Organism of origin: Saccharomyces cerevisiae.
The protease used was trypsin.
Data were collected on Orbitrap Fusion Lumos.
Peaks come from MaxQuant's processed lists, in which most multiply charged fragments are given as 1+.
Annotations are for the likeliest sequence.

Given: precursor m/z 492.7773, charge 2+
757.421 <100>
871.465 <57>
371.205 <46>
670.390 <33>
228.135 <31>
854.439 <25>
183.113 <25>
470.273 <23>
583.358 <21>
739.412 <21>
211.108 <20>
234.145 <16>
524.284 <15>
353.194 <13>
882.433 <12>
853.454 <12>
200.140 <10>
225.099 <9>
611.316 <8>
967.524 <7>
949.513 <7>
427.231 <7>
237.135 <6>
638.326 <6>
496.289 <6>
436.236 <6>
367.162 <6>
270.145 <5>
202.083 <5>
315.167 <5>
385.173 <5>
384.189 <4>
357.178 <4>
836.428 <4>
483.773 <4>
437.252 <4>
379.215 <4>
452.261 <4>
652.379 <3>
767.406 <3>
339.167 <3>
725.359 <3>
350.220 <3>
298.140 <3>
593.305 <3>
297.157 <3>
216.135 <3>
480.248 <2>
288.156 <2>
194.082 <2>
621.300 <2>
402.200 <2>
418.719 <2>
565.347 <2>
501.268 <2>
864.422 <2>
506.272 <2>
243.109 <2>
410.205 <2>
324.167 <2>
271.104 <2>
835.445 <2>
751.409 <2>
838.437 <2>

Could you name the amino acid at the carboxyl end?
It is lysine (K).

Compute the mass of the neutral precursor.
Neutral mass: 983.540 Da; formula: (m/z − 1.00728) × 2.

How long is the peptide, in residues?
Residue count: 9.

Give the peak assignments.
a2	200.140
internal NS	202.083
b2-NH3	211.108
y2-H2O	216.135
internal HS	225.099
b2	228.135
y2	234.145
internal VH	237.135
internal SSL-H2O	270.145
internal SSL	288.156
b3-H2O	297.157
b3-NH3	298.140
b3	315.167
internal VHS	324.167
internal LVH	350.220
y3-H2O	353.194
y3	371.205
y7(2+)	379.215
b4-H2O	384.189
b4-NH3	385.173
b4	402.200
y8-H2O(2+)	427.231
y8(2+)	436.236
internal SLVH	437.252
y4-H2O	452.261
y4	470.273
p-H2O(2+)	483.773
y5-H2O	565.347
y5	583.358
y6-H2O	652.379
y6	670.390
y7-H2O	739.412
b7	751.409
y7	757.421
b8	838.437
y8-H2O	853.454
y8-NH3	854.439
y8	871.465

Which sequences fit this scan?
LNSSLVHSK
P(correct): 0.99

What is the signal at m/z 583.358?
What appears at m/z 583.358 is y5, namely the last 5 residues (LVHSK), charge 1+.

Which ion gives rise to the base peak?
The ion y7 gives the peak at m/z 757.421; it corresponds to the last 7 residues (SSLVHSK), charge 1+.

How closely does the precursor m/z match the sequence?
Calculation gives m/z 492.7773, hence an error of +0.1 ppm.